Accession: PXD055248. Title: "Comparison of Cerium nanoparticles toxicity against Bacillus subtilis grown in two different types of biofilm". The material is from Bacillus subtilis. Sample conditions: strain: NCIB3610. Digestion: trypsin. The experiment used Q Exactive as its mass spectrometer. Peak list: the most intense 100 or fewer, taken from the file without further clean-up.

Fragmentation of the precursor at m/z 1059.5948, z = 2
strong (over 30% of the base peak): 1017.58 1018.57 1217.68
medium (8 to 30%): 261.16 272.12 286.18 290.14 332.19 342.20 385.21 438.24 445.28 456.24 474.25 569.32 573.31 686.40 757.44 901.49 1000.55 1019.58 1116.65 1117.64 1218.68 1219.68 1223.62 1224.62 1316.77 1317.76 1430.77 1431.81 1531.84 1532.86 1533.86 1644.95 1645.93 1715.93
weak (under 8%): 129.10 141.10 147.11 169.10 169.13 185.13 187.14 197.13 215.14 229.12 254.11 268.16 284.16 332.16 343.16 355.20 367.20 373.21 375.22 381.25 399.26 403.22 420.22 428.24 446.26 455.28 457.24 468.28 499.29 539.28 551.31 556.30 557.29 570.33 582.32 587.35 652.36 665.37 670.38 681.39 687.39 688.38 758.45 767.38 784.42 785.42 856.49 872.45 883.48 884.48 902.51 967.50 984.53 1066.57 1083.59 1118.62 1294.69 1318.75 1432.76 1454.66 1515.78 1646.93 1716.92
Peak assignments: y(1) +K = 147.11, y(2) +N = 261.16, y(3) +A = 332.19, y(4) +I = 445.28, y(7) +ALQ = 757.44, y(9) +PY = 1017.58, y(10) +V = 1116.65, y(11) +T = 1217.68, y(12) +V = 1316.77, y(13) +N = 1430.77, y(14) +T = 1531.84, y(15) +L = 1644.95, y(16) +A = 1715.93, b(3) +TST = 290.14, b(4) +I = 403.22, b(5) +A = 474.25, b(6) +L = 587.35, b(7) +T = 688.38, b(9) +NV = 901.49, b(14) = 1432.76, y(1)-H2O = 129.10, y(4)-NH3 = 428.24, y(5)-NH3 = 556.30, y(9)-NH3 = 1000.55, b(3)-H2O = 272.12, b(4)-H2O = 385.21, b(5)-H2O = 456.24, b(6)-H2O = 569.32, b(7)-H2O = 670.38, b(8)-H2O = 784.42, b(9)-H2O = 883.48, b(10)-H2O = 984.53, b(11)-H2O = 1083.59, a(4) = 375.22, a(5) = 446.26, int VP-CO = 169.13, int IA = 185.13, int TI-CO = 187.14, int VP = 197.13, int TI = 215.14, int TIA-H2O = 268.16, int TIA = 286.18, int PYA = 332.16, int STIA = 373.21, b(5)-H2O M+1 = 457.24, b(6)-H2O M+1 = 570.33, y(7) M+1 = 758.45, b(8)-H2O M+1 = 785.42, b(9)-H2O M+1 = 884.48, y(11) M+1 = 1218.68, y(11) M+2 = 1219.68, y(12) M+1 = 1317.76
Likeliest peptide: TSTIALTNVTVPYALQIANK
Conf.: 99%
Calculated monoisotopic mass: 2117.1732 Da; Intensity explained: 62%; Cleavages seen: 15 of 19; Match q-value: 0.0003; Residues whose order the peaks leave open: T1-T3, P12-Y13, L15-Q16